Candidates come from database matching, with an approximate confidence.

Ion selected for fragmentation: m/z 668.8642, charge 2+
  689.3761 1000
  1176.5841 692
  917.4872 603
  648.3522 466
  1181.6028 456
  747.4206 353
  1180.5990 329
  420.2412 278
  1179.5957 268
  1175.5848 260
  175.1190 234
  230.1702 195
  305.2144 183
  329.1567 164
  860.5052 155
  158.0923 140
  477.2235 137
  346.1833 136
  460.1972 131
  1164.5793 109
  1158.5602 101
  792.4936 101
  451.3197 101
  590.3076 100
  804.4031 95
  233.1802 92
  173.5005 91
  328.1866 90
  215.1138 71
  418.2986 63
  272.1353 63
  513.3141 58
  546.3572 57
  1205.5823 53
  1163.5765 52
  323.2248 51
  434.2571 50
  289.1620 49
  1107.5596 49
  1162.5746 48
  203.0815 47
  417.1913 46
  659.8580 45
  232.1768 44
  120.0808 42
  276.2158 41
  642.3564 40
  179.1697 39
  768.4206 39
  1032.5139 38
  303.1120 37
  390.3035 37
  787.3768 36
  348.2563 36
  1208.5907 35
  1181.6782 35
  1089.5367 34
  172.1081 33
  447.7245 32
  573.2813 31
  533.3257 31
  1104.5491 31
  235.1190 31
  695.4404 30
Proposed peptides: {"[+304.2071]-DIDVIMGGGR": 0.99}
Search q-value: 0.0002; Protein's organism: Rattus norvegicus; Precursor neutral mass: 1335.714 Da
Assignments: y7 (689.3761), y9 (917.4872), b3 (648.3522), b4 (747.4206), b1 (420.2412), y1 (175.1190), whole tag (305.2144), y4-NH3 (329.1567), b5 (860.5052), y1-NH3 (158.0923), y5 (477.2235), y4 (346.1833), y5-NH3 (460.1972), y6 (590.3076), y8 (804.4031), internal IDV (328.1866), y2-NH3 (215.1138), y3-NH3 (272.1353), y3 (289.1620), prec-H2O++ (659.8580), internal MGGG (303.1120), y8-NH3 (787.3768), y6-NH3 (573.2813), b2 (533.3257)

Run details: The specimen is from Rattus norvegicus. The proteins underwent trypsin digestion. Instrument: Orbitrap Fusion; fragmentation: HCD.